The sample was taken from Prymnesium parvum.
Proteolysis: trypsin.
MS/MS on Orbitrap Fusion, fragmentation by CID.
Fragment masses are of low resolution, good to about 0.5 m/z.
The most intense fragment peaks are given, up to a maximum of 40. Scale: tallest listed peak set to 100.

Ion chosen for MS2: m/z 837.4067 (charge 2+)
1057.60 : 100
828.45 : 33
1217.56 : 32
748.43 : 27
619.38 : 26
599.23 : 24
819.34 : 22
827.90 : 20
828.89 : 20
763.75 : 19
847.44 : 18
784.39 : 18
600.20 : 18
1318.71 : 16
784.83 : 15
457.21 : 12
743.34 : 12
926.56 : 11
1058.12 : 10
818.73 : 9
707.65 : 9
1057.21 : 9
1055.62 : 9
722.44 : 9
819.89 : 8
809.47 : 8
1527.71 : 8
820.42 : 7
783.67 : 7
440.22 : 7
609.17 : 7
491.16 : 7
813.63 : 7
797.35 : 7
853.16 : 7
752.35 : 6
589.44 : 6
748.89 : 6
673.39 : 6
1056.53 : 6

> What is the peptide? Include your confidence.
GLANTC[+57.0215]PIVEGASEGAK
ID confidence: 0.99
Not ruled out: none close

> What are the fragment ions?
1057.60 [y11] | 828.45 [parent-18^2] | 1217.56 [y12] | 748.43 [y8] | 619.38 [y7] | 599.23 [b6-18] | 847.44 [y9] | 1318.71 [y13] | 457.21 [b5] | 926.56 [b9] | 1055.62 [b10] | 809.47 [b8-18] | 1527.71 [b16] | 440.22 [b5-17] | 752.35 [y15^2] | 589.44 [a6] | 1056.53 [b10 13C]

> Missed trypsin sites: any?
Missed sites: 0.

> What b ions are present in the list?
b5, b9, b10 and b16.

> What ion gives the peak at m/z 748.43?
The signal at m/z 748.43 corresponds to y8, namely the last 8 residues (EGASEGAK), charge 1+.